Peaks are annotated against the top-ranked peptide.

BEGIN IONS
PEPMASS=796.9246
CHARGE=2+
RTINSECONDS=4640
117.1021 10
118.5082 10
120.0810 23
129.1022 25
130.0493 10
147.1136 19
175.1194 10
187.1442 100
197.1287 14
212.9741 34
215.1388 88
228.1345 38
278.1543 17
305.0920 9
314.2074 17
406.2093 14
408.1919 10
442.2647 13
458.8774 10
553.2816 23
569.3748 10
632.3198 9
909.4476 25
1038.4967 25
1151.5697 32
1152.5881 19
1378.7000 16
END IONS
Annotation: Imm-F at 120.0810, y1-H2O at 129.1022, y1 at 147.1136, a2 at 187.1442, b2-H2O at 197.1287, b2 at 215.1388, internal VQ at 228.1345, y2 at 278.1543, b3 at 314.2074, y3 at 406.2093, b4 at 442.2647, y4 at 553.2816, y7 at 909.4476, y8 at 1038.4967, y9 at 1151.5697, y11 at 1378.7000
Possible identities: {"TIVQLENELFQMK": "99%"}
Precursor mass error: +4.2 ppm
Protein: Pre-mRNA-splicing factor SPF27 (BCAS2, Q5E9D4)
Measured neutral mass: 1591.835 Da
Stretches of unproven order: T1-I2, N7-L9

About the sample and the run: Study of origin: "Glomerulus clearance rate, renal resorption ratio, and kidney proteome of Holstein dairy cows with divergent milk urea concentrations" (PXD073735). This sample is of Bos taurus origin. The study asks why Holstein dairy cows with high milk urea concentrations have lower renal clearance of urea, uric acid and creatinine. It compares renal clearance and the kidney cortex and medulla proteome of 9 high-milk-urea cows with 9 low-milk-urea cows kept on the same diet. Protease: trypsin. Tandem mass spectra were obtained on Q Exactive HF.